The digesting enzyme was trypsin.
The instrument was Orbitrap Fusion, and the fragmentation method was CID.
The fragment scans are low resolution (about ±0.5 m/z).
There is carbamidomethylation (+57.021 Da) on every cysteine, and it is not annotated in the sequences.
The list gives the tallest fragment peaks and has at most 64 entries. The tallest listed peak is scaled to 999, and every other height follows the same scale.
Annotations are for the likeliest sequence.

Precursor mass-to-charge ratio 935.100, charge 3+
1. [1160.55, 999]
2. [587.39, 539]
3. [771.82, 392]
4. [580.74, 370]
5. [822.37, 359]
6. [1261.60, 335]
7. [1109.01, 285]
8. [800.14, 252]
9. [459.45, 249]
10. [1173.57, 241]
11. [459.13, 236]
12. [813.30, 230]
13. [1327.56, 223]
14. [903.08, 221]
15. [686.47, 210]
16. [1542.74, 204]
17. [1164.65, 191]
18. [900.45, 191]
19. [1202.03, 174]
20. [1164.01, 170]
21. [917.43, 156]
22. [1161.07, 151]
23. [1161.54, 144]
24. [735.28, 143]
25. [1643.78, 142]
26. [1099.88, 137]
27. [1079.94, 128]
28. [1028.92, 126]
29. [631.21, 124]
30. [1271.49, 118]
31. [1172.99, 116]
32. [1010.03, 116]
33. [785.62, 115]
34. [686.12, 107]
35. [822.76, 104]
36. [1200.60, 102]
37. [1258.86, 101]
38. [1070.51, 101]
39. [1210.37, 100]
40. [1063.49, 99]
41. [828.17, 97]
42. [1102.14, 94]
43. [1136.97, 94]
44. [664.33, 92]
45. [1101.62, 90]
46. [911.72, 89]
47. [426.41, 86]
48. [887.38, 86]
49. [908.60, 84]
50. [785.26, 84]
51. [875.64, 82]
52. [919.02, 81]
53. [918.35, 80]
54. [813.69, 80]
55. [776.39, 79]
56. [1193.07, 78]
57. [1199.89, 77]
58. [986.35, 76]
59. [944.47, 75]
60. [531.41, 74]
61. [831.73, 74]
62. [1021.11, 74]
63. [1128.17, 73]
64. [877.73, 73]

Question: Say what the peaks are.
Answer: y5 at 459.45, y7 +GA at 587.39, y8 +V at 686.47, y9 +V at 785.62, y10 +D at 900.45, y11 +Y at 1063.49, y12 +P at 1160.55, y12²⁺ at 580.74, y13 +T at 1261.60, y18²⁺ at 831.73, y23²⁺ at 1079.94, y26²⁺ +GST at 1202.03, y27²⁺ +I at 1258.86, y29³⁺ +SE at 911.72, b14 at 1327.56, b14²⁺ at 664.33, b17 +SGA at 1542.74, b17²⁺ at 771.82, b18 +T at 1643.78, b18²⁺ at 822.37, b21²⁺ +PYD at 1010.03, b23²⁺ +VV at 1109.01, b25²⁺ +GA at 1172.99, y26-H2O²⁺ at 1193.07, b18-H2O²⁺ at 813.69, a13 at 1200.60

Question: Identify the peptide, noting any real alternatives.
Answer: ASEIGSTGEGDHSVSGATPYDVVGAPGSAK
Match confidence: 0.99
Other candidates: none